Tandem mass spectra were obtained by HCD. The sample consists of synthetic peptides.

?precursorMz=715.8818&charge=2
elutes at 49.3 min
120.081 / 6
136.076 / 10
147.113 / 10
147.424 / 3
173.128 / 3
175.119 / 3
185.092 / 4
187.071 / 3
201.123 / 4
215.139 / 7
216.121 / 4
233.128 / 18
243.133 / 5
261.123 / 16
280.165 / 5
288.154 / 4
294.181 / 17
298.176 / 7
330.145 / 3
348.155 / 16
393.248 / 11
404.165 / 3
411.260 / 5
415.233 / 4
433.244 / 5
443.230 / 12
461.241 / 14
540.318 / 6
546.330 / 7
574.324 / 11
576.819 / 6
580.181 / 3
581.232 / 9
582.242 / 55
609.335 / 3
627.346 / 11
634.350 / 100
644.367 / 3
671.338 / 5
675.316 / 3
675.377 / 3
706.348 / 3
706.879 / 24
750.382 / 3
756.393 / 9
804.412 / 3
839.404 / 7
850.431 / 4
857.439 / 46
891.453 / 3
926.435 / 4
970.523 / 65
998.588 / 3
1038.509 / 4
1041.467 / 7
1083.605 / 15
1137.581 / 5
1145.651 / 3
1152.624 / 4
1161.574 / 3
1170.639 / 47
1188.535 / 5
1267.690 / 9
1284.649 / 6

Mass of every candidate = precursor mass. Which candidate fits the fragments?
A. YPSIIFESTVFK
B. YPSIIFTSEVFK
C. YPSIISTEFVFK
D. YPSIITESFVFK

Answer: D
For the b and y ions, the match counts are 17 for A, 17 for B, 18 for C and 22 for D.

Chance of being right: 99%
Peak labels:
y11^2 634.350
y8 970.523
y10 1170.639
y7 857.439
parent-18^2 706.879
a2 233.128
y2 294.181
b3 348.155
b2 261.123
y9 1083.605
b4 461.241
b4-18 443.230
y5 627.346
b5 574.324
y3 393.248
imm. Y 136.076
y1 147.113
y11 1267.690
y6 756.393
internal PSI 298.176
internal IT 215.139
a5 546.330
imm. F 120.081
b11 1284.649
y4 540.318
y10-18^2 576.819
internal PSII 411.260
b10 1137.581
internal PSI-18 280.165
a4 433.244
internal SI 201.123
y10-18 1152.624
internal PS 185.092
b9 1038.509
b3-18 330.145
b7 804.412
b6 675.377
internal SI-28 173.128
b8 891.453
y5-18 609.335